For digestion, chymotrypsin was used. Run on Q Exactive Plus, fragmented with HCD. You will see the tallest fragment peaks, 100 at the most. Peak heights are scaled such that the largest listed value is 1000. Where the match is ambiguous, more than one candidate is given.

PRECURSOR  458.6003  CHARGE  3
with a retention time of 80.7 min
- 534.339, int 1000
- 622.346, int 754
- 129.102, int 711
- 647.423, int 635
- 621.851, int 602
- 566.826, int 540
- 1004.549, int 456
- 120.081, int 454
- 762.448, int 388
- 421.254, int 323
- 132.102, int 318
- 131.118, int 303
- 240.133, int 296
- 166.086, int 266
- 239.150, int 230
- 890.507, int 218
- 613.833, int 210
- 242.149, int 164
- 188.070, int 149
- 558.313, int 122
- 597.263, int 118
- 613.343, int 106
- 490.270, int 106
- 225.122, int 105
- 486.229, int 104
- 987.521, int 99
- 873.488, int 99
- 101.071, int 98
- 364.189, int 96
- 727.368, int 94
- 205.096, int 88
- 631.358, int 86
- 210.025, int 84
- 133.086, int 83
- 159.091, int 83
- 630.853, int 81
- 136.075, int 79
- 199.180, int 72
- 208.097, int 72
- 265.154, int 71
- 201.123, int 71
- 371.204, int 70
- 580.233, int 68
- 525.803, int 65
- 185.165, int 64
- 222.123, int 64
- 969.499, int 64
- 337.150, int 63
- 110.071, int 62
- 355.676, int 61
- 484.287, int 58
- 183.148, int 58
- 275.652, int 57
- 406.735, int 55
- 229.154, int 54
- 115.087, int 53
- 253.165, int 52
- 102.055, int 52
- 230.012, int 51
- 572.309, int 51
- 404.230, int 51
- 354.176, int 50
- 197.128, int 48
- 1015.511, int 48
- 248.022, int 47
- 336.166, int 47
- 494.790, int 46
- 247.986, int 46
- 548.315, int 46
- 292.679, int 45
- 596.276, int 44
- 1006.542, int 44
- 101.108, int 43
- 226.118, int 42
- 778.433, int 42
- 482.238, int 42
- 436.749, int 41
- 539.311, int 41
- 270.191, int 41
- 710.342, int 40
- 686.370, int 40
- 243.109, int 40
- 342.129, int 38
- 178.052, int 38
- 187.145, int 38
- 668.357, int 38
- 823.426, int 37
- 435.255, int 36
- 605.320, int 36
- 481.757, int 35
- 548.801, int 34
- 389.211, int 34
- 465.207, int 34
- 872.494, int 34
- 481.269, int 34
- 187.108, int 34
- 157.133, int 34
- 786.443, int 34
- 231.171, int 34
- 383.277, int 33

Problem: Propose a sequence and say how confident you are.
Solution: LQKNQDLLRVF
P(correct): 99%

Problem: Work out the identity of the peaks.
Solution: imm(Q) 101.071 | imm(K) 101.108 | imm(F) 120.081 | y1 166.086 | b2-NH3 225.122 | b2 242.149 | NQ internal 243.109 | y2 265.154 | LR internal 270.191 | b6-NH3++ 355.676 | b6++ 364.189 | QKN internal 371.204 | LLR internal 383.277 | y3-NH3 404.230 | y3 421.254 | y7-H2O++ 436.749 | b4 484.287 | KNQD internal 486.229 | y4 534.339 | y9-NH3++ 558.313 | y9++ 566.826 | y10-H2O++ 621.851 | y10-NH3++ 622.346 | y10++ 630.853 | y10++ 13C 631.358 | y5 647.423 | b6-NH3 710.342 | b6 727.368 | y6 762.448 | b7-NH3 823.426 | y7-H2O 872.494 | y7-NH3 873.488 | y7 890.507 | y8-NH3 987.521 | y8 1004.549

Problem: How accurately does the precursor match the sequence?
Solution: Against the calculated m/z of 458.6015, the error is -2.6 ppm.

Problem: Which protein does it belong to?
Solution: DmX-like protein 2 (DMXL2, Q8TDJ6), residues 2148 to 2158.

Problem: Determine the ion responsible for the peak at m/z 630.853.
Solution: m/z 630.853 is y10++: the last 10 residues (QKNQDLLRVF), charge 2+.